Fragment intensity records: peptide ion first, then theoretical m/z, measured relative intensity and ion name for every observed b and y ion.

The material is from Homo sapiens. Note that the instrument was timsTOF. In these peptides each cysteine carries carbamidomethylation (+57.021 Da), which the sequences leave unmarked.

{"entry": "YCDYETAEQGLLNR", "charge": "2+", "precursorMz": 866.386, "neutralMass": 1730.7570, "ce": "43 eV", "peakList": [[289.162, 66, "y2+"], [324.101, 77, "b2+"], [402.246, 63, "y3+"], [439.128, 69, "b3+"], [572.352, 48, "y5+"], [602.192, 39, "b4+"], [700.410, 45, "y6+"], [731.234, 100, "b5+"], [829.453, 34, "y7+"], [832.282, 59, "b6+"], [900.490, 80, "y8+"], [1001.537, 30, "y9+"], [1032.361, 36, "b8+"], [1130.580, 33, "y10+"], [1293.643, 54, "y11+"]]}

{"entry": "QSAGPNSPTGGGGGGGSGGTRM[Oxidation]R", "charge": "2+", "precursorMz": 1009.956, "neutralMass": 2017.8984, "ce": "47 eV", "peakList": [[344.156, 26, "b4+"], [636.325, 78, "y5+"], [780.378, 81, "y7+"], [954.428, 98, "b11+"], [1011.449, 100, "b12+"], [1125.492, 47, "b14+"]]}

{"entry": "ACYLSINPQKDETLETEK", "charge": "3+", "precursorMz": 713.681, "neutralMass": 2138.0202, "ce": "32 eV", "peakList": [[232.075, 32, "b2+"], [276.155, 14, "y2+"], [377.203, 21, "y3+"], [395.138, 13, "b3+"], [506.246, 19, "y4+"], [508.222, 9, "b4+"], [546.775, 24, "y9++"], [588.298, 17, "b10++"], [595.254, 8, "b5+"], [610.804, 6, "y10++"], [619.330, 11, "y5+"], [659.330, 27, "y11++"], [708.339, 10, "b6+"], [716.352, 24, "y12++"], [720.377, 9, "y6+"], [760.856, 14, "b13++"], [772.894, 23, "y13++"], [816.410, 76, "y14++"], [817.398, 13, "b14++"], [822.381, 9, "b7+"], [849.420, 15, "y7+"], [872.952, 56, "y15++"], [932.443, 11, "b16++"], [954.483, 100, "y16++"], [964.447, 9, "y8+"], [1034.499, 6, "y17++"], [1047.493, 9, "b9+"], [1092.542, 4, "y9+"], [1317.653, 4, "y11+"]]}

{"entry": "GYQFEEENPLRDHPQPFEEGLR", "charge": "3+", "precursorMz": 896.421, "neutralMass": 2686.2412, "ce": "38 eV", "peakList": [[221.092, 62, "b2+"], [349.151, 100, "b3+"], [474.267, 89, "y4+"], [496.219, 63, "b4+"], [536.775, 73, "y9++"], [750.378, 70, "y6+"], [797.410, 96, "y13++"], [847.431, 88, "y7+"], [967.479, 80, "y16++"], [997.390, 70, "b8+"], [1072.542, 10, "y9+"], [1107.498, 48, "b18++"], [1170.056, 55, "y19++"], [1234.085, 91, "y20++"]]}

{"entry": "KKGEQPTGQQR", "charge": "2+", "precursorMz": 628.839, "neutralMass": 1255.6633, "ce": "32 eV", "peakList": [[314.219, 78, "b3+"], [571.320, 80, "b5+"], [686.358, 100, "y6+"], [769.420, 40, "b7+"], [943.459, 64, "y8+"], [1000.481, 77, "y9+"], [1128.576, 43, "y10+"]]}

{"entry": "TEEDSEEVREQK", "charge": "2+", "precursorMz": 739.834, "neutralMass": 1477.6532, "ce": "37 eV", "peakList": [[275.171, 61, "y2+"], [360.140, 40, "b3+"], [475.167, 93, "b4+"], [562.199, 55, "b5+"], [659.383, 100, "y5+"], [788.426, 98, "y6+"], [917.469, 40, "y7+"], [1004.501, 93, "y8+"], [1075.454, 13, "b9+"], [1119.528, 58, "y9+"], [1248.570, 37, "y10+"]]}

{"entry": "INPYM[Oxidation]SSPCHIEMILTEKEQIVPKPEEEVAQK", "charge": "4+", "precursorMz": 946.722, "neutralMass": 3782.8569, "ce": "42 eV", "peakList": [[346.208, 72, "y3+"], [488.250, 63, "b4+"], [635.286, 32, "b5+"], [723.313, 100, "b12++"], [788.833, 72, "b13++"], [832.405, 62, "y7+"], [876.481, 66, "y15++"], [929.457, 23, "y8+"], [991.526, 53, "y17++"], [1048.068, 69, "y18++"], [1057.552, 64, "y9+"], [1154.605, 61, "y10+"], [1170.130, 67, "y20++"], [1234.651, 56, "y21++"], [1253.674, 47, "y11+"], [1266.103, 60, "b21++"]]}

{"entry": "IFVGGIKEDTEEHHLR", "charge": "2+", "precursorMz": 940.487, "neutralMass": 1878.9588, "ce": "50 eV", "peakList": [[261.160, 100, "b2+"], [288.203, 41, "y2+"], [360.228, 48, "b3+"], [425.262, 37, "y3+"], [474.271, 30, "b5+"], [562.321, 38, "y4+"], [587.355, 79, "b6+"], [691.363, 48, "y5+"], [820.406, 45, "y6+"], [844.493, 58, "b8+"], [921.454, 55, "y7+"], [959.520, 7, "b9+"], [1036.481, 10, "y8+"], [1165.523, 38, "y9+"], [1293.618, 17, "y10+"], [1455.711, 45, "b13+"]]}

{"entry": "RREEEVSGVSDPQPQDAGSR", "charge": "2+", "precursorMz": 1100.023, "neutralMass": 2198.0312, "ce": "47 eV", "peakList": [[390.210, 84, "y4+"], [442.252, 53, "b3+"], [730.348, 100, "y7+"], [955.459, 76, "y9+"], [1244.587, 76, "b11+"]]}